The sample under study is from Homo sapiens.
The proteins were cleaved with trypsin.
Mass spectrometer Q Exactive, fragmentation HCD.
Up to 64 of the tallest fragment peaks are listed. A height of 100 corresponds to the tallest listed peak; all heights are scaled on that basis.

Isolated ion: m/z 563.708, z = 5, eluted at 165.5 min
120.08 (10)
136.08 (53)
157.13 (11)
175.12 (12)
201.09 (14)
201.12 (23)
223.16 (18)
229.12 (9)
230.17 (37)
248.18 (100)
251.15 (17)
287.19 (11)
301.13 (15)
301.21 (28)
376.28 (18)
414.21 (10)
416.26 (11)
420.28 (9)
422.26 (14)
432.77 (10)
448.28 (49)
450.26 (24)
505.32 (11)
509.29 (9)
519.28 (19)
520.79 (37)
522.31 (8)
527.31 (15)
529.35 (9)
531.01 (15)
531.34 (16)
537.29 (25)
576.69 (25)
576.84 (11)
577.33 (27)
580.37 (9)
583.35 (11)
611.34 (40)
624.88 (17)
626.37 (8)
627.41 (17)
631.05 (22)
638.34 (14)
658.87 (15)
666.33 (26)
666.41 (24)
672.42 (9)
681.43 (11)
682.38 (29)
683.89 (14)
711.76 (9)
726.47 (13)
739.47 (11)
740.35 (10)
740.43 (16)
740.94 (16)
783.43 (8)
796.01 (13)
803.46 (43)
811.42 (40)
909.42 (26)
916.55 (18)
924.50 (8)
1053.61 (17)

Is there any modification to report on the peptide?
Yes, namely a TMT 6/10/11-plex tag on the N-terminus.

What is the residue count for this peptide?
Length: 22 residues.

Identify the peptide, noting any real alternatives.
- [TMT6plex]-GYSEQDLEAILDVVHLHHILQR | 99%

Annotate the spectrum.
175.12 [y1] | 416.26 [y3] | 529.35 [y4] | 666.41 [y5] | 803.46 [y6] | 916.55 [y7] | 1053.61 [y8] | 527.31 [y8++] | 576.84 [y9++] | 626.37 [y10++] | 683.89 [y11++] | 740.43 [y12++] | 287.19 [b1] | 450.26 [b2] | 537.29 [b3] | 666.33 [b4] | 909.42 [b6] | 519.28 [b3-H2O] | 422.26 [a2] | 509.29 [a3] | 638.34 [a4] | 136.08 [immonium Y] | 230.17 [tag ion] | 740.94 [y12++ M+1]

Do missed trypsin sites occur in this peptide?
There are none.

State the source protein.
ATP-binding cassette sub-family D member 1 (ABCD1, P33897), residues 570 to 591.